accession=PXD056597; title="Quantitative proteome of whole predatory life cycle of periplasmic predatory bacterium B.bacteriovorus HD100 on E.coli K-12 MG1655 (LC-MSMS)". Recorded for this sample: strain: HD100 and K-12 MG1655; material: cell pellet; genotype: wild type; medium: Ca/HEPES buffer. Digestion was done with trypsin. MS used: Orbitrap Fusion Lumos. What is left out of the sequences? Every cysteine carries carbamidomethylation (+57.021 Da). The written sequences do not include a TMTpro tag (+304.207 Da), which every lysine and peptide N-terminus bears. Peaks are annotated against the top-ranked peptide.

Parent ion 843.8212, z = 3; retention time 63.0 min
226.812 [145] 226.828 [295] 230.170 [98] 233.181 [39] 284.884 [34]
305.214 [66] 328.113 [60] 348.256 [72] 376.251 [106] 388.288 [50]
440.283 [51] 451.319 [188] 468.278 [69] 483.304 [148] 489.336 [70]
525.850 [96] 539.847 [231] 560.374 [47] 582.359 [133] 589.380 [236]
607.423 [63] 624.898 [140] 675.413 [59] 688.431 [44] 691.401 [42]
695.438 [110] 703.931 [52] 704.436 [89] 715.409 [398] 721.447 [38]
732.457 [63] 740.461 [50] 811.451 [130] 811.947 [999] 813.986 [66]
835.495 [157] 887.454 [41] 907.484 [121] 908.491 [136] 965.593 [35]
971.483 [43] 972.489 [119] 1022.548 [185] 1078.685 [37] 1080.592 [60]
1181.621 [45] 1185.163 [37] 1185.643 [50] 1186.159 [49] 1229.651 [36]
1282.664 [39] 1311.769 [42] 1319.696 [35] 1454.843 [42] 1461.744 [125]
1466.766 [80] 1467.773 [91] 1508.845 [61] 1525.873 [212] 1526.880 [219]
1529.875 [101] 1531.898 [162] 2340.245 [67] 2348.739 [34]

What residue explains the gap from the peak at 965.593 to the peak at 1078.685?
Gap 113.092: leucine or isoleucine (L/I), residue mass 113.084.

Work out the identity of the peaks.
451.319: y1 +K, 582.359: y2 +M, 695.438: y3 +I, 1022.548: y6 +PDD, 965.593: b4, 483.304: b4^2, 1078.685: b5 +I, 539.847: b5^2, 589.380: b6^2 +V, 624.898: b7^2 +A, 703.931: b9^2 +TG, 907.484: y5-H2O, 328.113: int. PDD, 305.214: intact tag, 704.436: b9^2 13C, 908.491: y5-H2O 13C

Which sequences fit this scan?
KGGNIVATGTPDDIMK
Match confidence: 0.99
Other possibilities: none found

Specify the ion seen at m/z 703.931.
m/z 703.931 is due to b9^2, that is, the first 9 residues (KGGNIVATG), charge 2+.

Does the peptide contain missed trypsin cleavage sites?
After K1; 1 in total.